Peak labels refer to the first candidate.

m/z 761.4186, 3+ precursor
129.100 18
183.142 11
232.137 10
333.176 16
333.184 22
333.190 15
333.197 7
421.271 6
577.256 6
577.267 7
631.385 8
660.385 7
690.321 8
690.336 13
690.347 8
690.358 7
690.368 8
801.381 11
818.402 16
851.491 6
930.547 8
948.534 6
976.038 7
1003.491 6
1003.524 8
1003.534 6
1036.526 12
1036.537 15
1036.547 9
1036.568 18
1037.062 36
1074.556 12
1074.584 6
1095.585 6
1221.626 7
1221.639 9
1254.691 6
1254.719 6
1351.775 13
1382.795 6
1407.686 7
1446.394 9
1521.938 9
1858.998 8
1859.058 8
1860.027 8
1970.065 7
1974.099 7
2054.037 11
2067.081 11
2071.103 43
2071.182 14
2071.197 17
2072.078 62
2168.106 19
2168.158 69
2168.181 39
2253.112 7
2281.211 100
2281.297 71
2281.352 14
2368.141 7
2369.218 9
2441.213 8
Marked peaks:
| m/z | ion |
|---|---|
| 333.190 | y3+ |
| 577.256 | y5+ |
| 690.347 | y6+ |
| 818.402 | y7+ |
| 1003.524 | y9+ |
| 1074.556 | y10+ |
| 1221.626 | y11+ |
| 1860.027 | y16+ |
| 2072.078 | y18+ |
| 1036.547 | y18++ |
| 948.534 | b8+ |
| 801.381 | y7-NH3+ |
| 2054.037 | y18-H2O+ |
Sequence: IPPDQQRLIFAGKQLEDGRT, 99%
Modified residues: none
Molecular formula: C100H164N30O31
Calculated monoisotopic mass: 2281.2179 Da
Error: +7.0 ppm
Intensity explained: 18%
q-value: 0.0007
Observed mass: 2281.234 Da

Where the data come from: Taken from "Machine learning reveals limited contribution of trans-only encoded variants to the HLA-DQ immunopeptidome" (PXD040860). Species: Homo sapiens. Sample details: run type: fraction series; strain: IHW09060; material: HLA-homozygous B lymphoblastoid cells; medium: RPMI with 15% fetal bovine serum and sodium pyruvate; extract: HLA-DQ-bound peptides (SPVL3 antibody affinity eluate); fraction: RP-HPLC fraction 21. The peptides were measured without protease digestion. Instrument: TripleTOF 5600.